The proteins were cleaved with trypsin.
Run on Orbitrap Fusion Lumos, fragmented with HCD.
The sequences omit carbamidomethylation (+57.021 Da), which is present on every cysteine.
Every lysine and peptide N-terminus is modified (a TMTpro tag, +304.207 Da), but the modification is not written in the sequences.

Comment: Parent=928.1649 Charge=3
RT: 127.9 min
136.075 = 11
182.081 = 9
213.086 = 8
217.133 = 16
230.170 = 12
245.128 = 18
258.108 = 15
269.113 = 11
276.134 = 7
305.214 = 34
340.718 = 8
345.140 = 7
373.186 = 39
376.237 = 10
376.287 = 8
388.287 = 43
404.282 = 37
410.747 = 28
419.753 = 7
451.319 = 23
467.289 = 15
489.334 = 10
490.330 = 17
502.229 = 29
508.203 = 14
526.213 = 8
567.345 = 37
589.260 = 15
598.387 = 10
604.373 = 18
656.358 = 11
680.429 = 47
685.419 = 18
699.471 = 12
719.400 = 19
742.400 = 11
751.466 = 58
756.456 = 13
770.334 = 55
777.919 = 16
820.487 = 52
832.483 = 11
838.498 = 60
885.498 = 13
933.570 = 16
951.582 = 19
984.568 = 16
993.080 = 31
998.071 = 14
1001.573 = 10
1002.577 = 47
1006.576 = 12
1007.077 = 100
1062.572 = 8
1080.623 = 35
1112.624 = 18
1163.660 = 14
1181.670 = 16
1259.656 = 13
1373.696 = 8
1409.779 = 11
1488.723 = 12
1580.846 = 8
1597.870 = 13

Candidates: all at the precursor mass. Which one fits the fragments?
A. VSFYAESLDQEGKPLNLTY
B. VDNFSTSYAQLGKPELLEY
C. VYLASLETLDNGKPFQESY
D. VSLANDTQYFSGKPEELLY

VYLASLETLDNGKPFQESY (C).

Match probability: 0.99
Annotation: 136.08 (imm(Y)); 182.08 (y1); 217.13 (int(PF-CO)); 245.13 (int(PF)); 258.11 (int(QE)); 269.11 (y2); 276.13 (int(FQ)); 305.21 (tag ion); 345.14 (int(QES)); 373.19 (int(PFQ)); 376.29 (a1); 404.28 (b1); 490.33 (int(GK)); 502.23 (int(PFQE)); 508.20 (y4-H2O); 526.21 (y4); 567.35 (b2); 589.26 (int(PFQES)); 604.37 (int(NGK)); 680.43 (b3); 719.40 (int(DNGK)); 751.47 (b4); 770.33 (y6); 820.49 (b5-H2O); 838.50 (b5); 933.57 (b6-H2O); 951.58 (b6); 998.07 (b13-H2O^2); 1007.08 (b13^2); 1080.62 (b7); 1163.66 (b8-H2O); 1181.67 (b8); 1259.66 (y8); 1373.70 (y9); 1409.78 (b10); 1488.72 (y10); 1580.85 (b12)